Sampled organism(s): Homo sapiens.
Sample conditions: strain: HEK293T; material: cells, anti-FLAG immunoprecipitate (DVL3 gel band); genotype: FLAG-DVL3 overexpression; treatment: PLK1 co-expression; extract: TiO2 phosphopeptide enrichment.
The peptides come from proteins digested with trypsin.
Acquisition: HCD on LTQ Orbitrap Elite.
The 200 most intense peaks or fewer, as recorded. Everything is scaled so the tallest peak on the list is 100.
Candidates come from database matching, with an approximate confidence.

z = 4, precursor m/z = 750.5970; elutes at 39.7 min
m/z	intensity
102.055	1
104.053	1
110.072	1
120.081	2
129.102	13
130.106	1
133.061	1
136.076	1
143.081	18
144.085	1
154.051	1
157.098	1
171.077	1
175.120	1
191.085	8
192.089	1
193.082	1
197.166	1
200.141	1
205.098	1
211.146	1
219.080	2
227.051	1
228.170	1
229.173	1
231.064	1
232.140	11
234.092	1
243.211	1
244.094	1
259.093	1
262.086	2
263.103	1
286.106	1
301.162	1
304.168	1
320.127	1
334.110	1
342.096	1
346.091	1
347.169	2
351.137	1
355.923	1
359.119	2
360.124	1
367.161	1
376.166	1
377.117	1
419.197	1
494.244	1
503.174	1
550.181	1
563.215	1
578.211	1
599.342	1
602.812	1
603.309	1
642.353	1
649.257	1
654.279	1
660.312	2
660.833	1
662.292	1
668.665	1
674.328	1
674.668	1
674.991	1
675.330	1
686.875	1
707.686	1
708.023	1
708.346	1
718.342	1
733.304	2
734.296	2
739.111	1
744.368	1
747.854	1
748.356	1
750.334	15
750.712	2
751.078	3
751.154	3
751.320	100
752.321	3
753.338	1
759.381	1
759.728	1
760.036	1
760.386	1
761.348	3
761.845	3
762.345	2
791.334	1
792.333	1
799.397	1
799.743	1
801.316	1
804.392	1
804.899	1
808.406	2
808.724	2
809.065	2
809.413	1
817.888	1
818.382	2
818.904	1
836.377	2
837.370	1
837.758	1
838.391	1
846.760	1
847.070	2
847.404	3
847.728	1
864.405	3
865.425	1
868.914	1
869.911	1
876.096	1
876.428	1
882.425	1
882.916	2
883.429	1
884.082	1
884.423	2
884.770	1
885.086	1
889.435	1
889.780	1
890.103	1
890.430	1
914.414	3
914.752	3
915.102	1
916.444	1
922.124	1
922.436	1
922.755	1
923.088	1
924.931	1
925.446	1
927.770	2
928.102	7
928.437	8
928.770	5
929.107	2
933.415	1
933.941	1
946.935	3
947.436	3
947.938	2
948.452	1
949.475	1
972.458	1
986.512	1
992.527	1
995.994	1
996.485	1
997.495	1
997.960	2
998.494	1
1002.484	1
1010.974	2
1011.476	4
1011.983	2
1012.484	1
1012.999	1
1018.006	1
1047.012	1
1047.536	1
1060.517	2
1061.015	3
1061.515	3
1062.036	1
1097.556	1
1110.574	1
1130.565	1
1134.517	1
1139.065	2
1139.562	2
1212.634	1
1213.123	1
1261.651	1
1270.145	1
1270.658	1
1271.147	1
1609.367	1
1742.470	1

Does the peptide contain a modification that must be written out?
Yes: carbamidomethylation on C22.

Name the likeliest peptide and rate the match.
{"SMDQDFGVVKEEISDDNARLPC(cam)FNGR": 0.99}

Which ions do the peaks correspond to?
175.120  y1
232.140  y2
602.812  y10++
660.312  y11++
761.348  y13++
817.888  y14++
882.425  y15++
946.935  y16++
1010.974  y17++
674.328  y17+++
1060.517  y18++
759.381  y20+++
808.406  y21+++
889.435  y23+++
927.770  y24+++
219.080  b2
334.110  b3
836.377  b22+++
733.304  y6-NH3
367.161  y6-NH3++
1002.484  y8-NH3
191.085  a2
304.168  int FGV
320.127  int DFG
359.119  int DQD
419.197  int DFGV
102.055  E immonium
104.053  M immonium
120.081  F immonium
192.089  a2 isotope
360.124  int DQD isotope
603.309  y10++ isotope
674.668  y17+++ isotope
761.845  y13++ isotope
762.345  y13++ 2nd isotope
818.382  y14++ isotope
947.436  y16++ isotope
947.938  y16++ 2nd isotope
1011.476  y17++ isotope
1011.983  y17++ 2nd isotope
1012.484  y17++ 3rd isotope
1061.015  y18++ isotope
1061.515  y18++ 2nd isotope

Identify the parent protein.
Segment polarity protein dishevelled homolog DVL-2 (DVL2, O14641), residues 59 to 84.

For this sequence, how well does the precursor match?
Calculated m/z: 750.5960; error: +1.3 ppm.

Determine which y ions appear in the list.
y1, y2, y10, y11, y13, y14, y15, y16, y17, y18, y20, y21, y23 and y24.

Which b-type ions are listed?
b2, b3 and b22.